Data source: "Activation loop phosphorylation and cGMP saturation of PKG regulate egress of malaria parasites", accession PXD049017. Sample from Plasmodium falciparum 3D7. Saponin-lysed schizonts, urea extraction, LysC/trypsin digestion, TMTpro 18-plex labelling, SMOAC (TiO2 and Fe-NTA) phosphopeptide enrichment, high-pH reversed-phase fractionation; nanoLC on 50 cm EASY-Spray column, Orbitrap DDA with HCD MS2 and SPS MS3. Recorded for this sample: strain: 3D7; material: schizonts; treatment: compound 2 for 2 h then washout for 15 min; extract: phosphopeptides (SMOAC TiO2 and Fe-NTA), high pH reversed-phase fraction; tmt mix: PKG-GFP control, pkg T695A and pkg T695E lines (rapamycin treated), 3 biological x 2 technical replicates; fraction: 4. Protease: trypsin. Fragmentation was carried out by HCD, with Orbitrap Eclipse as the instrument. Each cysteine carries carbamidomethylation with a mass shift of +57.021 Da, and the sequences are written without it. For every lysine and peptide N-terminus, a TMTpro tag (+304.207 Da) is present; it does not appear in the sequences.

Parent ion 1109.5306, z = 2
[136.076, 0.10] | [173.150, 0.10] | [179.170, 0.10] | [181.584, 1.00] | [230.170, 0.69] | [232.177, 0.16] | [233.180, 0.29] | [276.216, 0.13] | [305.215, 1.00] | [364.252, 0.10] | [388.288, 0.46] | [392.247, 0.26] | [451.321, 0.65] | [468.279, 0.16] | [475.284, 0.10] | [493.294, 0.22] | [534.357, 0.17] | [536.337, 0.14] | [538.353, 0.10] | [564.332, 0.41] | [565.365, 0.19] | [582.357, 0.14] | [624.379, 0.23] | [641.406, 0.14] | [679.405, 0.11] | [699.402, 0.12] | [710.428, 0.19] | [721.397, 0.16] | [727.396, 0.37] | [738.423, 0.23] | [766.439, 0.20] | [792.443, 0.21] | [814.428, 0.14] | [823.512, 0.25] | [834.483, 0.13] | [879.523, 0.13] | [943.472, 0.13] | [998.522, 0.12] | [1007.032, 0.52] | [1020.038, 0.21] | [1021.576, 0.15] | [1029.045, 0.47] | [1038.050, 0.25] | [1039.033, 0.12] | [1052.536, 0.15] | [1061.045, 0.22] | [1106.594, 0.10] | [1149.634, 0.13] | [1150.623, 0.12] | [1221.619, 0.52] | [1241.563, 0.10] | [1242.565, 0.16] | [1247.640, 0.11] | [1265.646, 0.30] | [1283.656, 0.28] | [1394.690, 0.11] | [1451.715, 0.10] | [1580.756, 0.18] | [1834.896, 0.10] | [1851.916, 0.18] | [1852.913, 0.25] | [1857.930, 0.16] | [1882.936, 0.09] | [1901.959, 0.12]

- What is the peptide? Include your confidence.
  STAYSENS(ph)DISNNK
Match confidence: 0.99

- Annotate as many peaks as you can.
  136.08: Imm-Y; 305.22: intact tag; 364.25: a1; 392.25: b1; 451.32: y1; 475.28: b2-H2O; 493.29: b2; 536.34: a3; 564.33: b3; 565.37: y2; 679.41: y3; 699.40: a4; 727.40: b4; 766.44: y4; 814.43: b5; 879.52: y5; 943.47: b6; 1241.56: b9-H3PO4

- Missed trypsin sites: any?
  None.

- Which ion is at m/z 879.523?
  m/z 879.523, ion y5, the last 5 residues (ISNNK), charge 1+.

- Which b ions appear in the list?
  b1, b2, b3, b4, b5 and b6.

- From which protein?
  Dynamin N-terminal domain-containing protein (PF3D7_0821000, Q8IB44), residues 29 to 42.